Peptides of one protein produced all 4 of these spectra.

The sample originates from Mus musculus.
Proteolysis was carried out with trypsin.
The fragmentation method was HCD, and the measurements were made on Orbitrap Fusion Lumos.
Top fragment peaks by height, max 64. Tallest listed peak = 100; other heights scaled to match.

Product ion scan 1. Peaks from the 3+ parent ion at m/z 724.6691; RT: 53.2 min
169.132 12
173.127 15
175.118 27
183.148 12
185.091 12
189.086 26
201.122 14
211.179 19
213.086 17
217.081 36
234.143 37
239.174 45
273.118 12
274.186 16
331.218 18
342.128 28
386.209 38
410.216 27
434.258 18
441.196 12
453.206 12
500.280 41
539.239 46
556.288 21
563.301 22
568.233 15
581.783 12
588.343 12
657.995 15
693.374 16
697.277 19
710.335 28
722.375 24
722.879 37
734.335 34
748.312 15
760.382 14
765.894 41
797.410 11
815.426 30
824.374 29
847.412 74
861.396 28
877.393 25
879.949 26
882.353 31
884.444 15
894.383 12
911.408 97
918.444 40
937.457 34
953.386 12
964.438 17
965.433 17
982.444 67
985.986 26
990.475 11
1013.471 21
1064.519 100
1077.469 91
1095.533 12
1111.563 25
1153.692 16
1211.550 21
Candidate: SELKM[+15.9949]EIDDLASNM[+15.9949]ETVSK
Estimated probability: 0.99
Matched peaks: 234.143 (y2 +SK), 434.258 (y4 +TV), 563.301 (y5 +E), 710.335 (y6 +M[+15.9949]), 824.374 (y7 +N), 911.408 (y8 +S), 982.444 (y9 +A), 1095.533 (y10 +L), 217.081 (b2 +SE), 734.335 (b6), 847.412 (b7 +I), 1077.469 (b9 +DD), 539.239 (b9++), 760.382 (y7-CH4SO), 894.383 (y8-NH3), 918.444 (y9-CH4SO), 964.438 (y9-H2O), 1013.471 (b9-CH4SO), 189.086 (a2), 273.118 (internal-ASN), 965.433 (y9-H2O 13C)

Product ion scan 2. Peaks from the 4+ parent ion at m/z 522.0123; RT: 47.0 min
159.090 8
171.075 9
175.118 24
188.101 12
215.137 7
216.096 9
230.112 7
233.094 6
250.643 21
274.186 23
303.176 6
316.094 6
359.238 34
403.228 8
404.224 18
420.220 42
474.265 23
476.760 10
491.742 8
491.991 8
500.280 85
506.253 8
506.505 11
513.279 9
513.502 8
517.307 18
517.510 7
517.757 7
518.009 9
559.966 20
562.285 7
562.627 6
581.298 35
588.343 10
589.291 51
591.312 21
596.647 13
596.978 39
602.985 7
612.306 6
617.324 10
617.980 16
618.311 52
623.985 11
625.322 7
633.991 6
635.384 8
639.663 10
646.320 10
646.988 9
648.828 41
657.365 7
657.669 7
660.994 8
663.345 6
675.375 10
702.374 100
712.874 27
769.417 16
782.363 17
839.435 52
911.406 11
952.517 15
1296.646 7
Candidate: NTQGM[+15.9949]LKDTQLHLDDALR
Estimated probability: 0.99
Matched peaks: 175.118 (y1 +R), 359.238 (y3 +AL), 474.265 (y4 +D), 589.291 (y5 +D), 702.374 (y6 +L), 839.435 (y7 +H), 420.220 (y7++), 952.517 (y8 +L), 476.760 (y8++), 591.312 (y10++ +TQ), 1296.646 (y11 +D), 648.828 (y11++), 712.874 (y12++ +K), 769.417 (y13++ +L), 513.279 (y13+++), 581.298 (y15+++ +GM[+15.9949]), 623.985 (y16+++ +Q), 657.669 (y17+++ +T), 216.096 (b2 +NT), 188.101 (a2), 517.510 (prec-H2O++++), 517.757 (prec-NH3++++), 230.112 (internal-TQ), 518.009 (prec-NH3++++ 13C)

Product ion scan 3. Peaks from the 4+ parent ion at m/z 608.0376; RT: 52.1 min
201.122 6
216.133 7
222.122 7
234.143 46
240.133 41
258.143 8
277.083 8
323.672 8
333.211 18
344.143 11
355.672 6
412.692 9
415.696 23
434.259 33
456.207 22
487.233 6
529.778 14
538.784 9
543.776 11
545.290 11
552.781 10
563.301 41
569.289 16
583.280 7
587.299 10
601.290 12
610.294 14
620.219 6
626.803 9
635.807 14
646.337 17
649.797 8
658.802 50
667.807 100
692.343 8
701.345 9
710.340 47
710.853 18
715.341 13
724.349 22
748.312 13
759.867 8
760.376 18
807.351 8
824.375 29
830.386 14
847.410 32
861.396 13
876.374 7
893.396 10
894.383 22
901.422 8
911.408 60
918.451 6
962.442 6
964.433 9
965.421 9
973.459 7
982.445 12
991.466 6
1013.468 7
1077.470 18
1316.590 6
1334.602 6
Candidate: EKSELKM[+15.9949]EIDDLASNM[+15.9949]ETVSK
Estimated probability: 0.99
Matched peaks: 234.143 (y2 +SK), 333.211 (y3 +V), 434.259 (y4 +T), 563.301 (y5 +E), 710.340 (y6 +M[+15.9949]), 355.672 (y6++), 824.375 (y7 +N), 412.692 (y7++), 911.408 (y8 +S), 456.207 (y8++), 982.445 (y9 +A), 258.143 (b2 +EK), 587.299 (b5 +SEL), 991.466 (b8 +KM[+15.9949]E), 552.781 (b9++ +I), 610.294 (b10++ +D), 1334.602 (b11 +D), 667.807 (b11++), 724.349 (b12++ +L), 759.867 (b13++ +A), 216.133 (y2-H2O), 545.290 (y5-H2O), 646.337 (y6-CH4SO), 323.672 (y6-CH4SO++), 760.376 (y7-CH4SO), 807.351 (y7-NH3), 847.410 (y8-CH4SO), 893.396 (y8-H2O), 894.383 (y8-NH3), 918.451 (y9-CH4SO), 964.433 (y9-H2O), 965.421 (y9-NH3), 240.133 (b2-H2O), 569.289 (b5-H2O), 973.459 (b8-H2O), 487.233 (b8-H2O++), 543.776 (b9-H2O++), 601.290 (b10-H2O++), 1316.590 (b11-H2O), 658.802 (b11-H2O++), 715.341 (b12-H2O++), 201.122 (internal-TV), 277.083 (internal-M[+15.9949]E), 344.143 (internal-IDD)

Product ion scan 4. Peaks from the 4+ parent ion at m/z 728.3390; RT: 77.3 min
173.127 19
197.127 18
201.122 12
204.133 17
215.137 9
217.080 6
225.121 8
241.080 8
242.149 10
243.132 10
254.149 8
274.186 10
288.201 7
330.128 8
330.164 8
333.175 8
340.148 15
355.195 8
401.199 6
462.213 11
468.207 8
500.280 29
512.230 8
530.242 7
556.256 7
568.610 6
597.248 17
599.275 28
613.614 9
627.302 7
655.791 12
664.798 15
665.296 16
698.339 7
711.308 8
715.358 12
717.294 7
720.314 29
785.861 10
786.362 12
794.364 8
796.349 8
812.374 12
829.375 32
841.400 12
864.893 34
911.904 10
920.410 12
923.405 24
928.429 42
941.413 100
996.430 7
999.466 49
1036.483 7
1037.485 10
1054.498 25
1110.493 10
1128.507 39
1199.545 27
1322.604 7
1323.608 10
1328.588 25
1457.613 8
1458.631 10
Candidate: [-17.0265]-QIDQEKSELQASLEEAEASLEHEEGK
Estimated probability: 0.99
Matched peaks: 204.133 (y2 +GK), 333.175 (y3 +E), 462.213 (y4 +E), 599.275 (y5 +H), 841.400 (y7 +LE), 928.429 (y8 +S), 999.466 (y9 +A), 1128.507 (y10 +E), 1199.545 (y11 +A), 1328.588 (y12 +E), 664.798 (y12++), 785.861 (y14++ +LE), 829.375 (y15++ +S), 864.893 (y16++ +A), 225.121 (b2 +[-17.0265]-QI), 340.148 (b3 +D), 468.207 (b4 +Q), 597.248 (b5 +E), 812.374 (b7 +KS), 941.413 (b8 +E), 1054.498 (b9 +L), 627.302 (b11++ +QA), 1110.493 (y10-H2O), 655.791 (y12-H2O++), 720.314 (y13-H2O++), 920.410 (y17-NH3++), 794.364 (b7-H2O), 923.405 (b8-H2O), 1036.483 (b9-H2O), 1322.604 (b12-H2O), 1323.608 (b12-NH3), 197.127 (a2), 173.127 (internal-SL-CO), 201.122 (internal-SL), 215.137 (internal-EL-CO), 217.080 (internal-SE), 242.149 (internal-LQ), 243.132 (internal-EL), 330.128 (internal-EEA), 330.164 (internal-SEL), 401.199 (internal-ASLE), 665.296 (y12++ 13C), 786.362 (y14++ 13C)

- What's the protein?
  Myosin-4 (Myh4, Q5SX39).